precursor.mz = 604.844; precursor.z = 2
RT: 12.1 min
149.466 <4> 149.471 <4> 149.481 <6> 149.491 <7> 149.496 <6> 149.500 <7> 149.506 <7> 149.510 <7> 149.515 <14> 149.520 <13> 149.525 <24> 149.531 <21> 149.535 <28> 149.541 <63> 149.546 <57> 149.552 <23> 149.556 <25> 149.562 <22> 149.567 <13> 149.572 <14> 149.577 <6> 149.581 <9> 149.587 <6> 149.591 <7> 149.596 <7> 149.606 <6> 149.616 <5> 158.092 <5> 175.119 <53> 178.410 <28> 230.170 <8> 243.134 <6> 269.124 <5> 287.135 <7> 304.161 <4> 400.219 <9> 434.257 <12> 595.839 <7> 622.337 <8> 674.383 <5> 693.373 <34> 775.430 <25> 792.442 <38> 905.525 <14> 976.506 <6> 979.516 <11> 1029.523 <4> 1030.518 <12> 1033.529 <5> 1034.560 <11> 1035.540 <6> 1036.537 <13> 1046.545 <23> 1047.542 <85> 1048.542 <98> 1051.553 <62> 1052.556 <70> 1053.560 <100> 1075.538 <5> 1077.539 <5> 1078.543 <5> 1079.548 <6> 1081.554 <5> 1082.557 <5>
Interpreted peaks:
175.12 y1
304.16 y2
674.38 y6
775.43 y7
434.26 b1
622.34 b3
693.37 b4
792.44 b5
905.53 b6
1034.56 b7
158.09 y1-17
287.14 y2-17
400.22 y3-17
595.84 precursor-18^2
First choice: (tmtpro)-ETSAVLER
Conf.: secure
Competing matches: none found
Matched intensity: 19%
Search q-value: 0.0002

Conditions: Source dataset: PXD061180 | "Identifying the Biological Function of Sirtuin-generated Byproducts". The sample was prepared from Homo sapiens. The sample: strain: HCT116; material: cell lysate; extract: soluble fraction after 48-58 °C heat gradient; multiplexed treatments: water control, O-acetyl-ADP-ribose, ADP-ribose, nicotinamide, NAD, AMP (1 mM each). Protein cleavage by trypsin. Spectra were recorded on Orbitrap Fusion Lumos using HCD fragmentation.